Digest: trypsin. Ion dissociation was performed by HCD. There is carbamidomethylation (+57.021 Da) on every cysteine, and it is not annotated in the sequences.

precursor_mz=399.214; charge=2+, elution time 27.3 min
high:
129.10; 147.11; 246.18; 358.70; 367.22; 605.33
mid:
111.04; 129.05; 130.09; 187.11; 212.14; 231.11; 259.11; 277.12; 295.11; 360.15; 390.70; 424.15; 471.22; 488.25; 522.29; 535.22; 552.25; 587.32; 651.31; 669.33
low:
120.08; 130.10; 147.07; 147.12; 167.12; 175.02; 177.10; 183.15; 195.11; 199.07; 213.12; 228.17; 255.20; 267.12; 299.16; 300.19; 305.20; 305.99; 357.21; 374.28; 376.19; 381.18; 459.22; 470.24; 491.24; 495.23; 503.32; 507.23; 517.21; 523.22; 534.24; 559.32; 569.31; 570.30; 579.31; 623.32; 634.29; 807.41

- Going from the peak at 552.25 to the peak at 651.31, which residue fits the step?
  Between the peaks lies a gap of 99.06, matching valine (V), for which the residue mass is 99.07.

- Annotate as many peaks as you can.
  120.08 = imm(F), 129.10 = y1-H2O, 130.09 = y1-NH3, 147.11 = y1, 212.14 = b2-CH4SO, 228.17 = y2-H2O, 246.18 = y2, 259.11 = b2-NH3, 267.12 = internal-M[Oxidation]F-CO, 277.12 = internal-FE, 295.11 = internal-M[Oxidation]F, 357.21 = y3-H2O, 367.22 = parent-CH4SO 2+, 376.19 = internal-FEV, 390.70 = parent-NH3 2+, 424.15 = internal-M[Oxidation]FE, 488.25 = b4-CH4SO, 522.29 = y4, 523.22 = internal-M[Oxidation]FEV, 534.24 = b4-H2O, 535.22 = b4-NH3, 552.25 = b4, 587.32 = b5-CH4SO, 605.33 = y5-CH4SO, 623.32 = a5, 634.29 = b5-NH3, 651.31 = b5, 669.33 = y5

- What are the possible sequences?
  KM[Oxidation]FEVK
ID confidence: strong

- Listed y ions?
  y1, y2, y4 and y5.

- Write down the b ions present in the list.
  b4 and b5.

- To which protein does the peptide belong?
  Coiled-coil domain-containing protein 134 (CCDC134, Q9H6E4), residues 37 to 42.